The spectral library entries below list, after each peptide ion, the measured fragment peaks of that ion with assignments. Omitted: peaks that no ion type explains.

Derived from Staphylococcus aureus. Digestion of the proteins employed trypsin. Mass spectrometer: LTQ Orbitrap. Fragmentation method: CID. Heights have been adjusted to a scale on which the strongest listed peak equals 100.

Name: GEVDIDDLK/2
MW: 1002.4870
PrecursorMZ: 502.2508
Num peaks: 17
159.077 6 a2
187.072 26 b2
258.146 3 a3
260.198 5 y2
286.140 18 b3
375.224 5 y3
401.167 7 b4
409.220 19 y7^2
490.251 21 y4
493.246 35 prec-18^2
514.251 11 b5
603.336 15 y5
629.279 3 b6
718.363 84 y6
744.304 6 b7
817.431 100 y7
857.390 7 b8
Estimated probability: 99%